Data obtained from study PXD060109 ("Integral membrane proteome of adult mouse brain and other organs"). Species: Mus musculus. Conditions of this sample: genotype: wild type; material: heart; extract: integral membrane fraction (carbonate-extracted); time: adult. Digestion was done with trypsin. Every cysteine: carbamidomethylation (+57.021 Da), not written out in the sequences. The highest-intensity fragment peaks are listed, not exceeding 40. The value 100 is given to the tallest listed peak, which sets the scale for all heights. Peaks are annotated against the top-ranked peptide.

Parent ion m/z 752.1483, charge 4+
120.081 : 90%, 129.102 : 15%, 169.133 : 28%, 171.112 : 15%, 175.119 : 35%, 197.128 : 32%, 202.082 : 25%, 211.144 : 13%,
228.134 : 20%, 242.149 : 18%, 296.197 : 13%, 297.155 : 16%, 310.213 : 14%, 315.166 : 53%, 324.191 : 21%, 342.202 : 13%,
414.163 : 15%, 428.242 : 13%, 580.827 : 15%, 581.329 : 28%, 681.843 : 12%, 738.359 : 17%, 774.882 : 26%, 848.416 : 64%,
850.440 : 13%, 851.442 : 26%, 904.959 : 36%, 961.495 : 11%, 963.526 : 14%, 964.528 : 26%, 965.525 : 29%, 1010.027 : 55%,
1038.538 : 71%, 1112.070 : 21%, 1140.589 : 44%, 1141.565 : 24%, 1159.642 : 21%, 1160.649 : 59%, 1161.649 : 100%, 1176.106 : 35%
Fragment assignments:
mz,ion
175.119,y1 +R
681.843,y10++
774.882,y11++ +W
848.416,y12++ +F
904.959,y13++ +I
961.495,y14++ +L
1010.027,y15++ +P
1038.538,y16++ +G
1112.070,y17++ +F
1140.589,y18++ +G
1176.106,y19++ +A
202.082,b2 +NS
315.166,b3 +L
297.155,b3-H2O
171.112,LG internal
211.144,PL internal
228.134,GAV internal
242.149,LGA internal
120.081,immonium F
Putative IDs: {"NSLLGAVAGFGPLIFWYYVFKTDRDR": 0.99}
Modified residues: none; Formula: C144H209N35O36; Bond coverage: 13 of 25; From protein: NADH dehydrogenase [ubiquinone] 1 beta subcomplex subunit 4 (Ndufb4, Q9CQC7); Position in protein: 86-111; Protein's organism: Mus musculus; Neutral mass: 3004.564 Da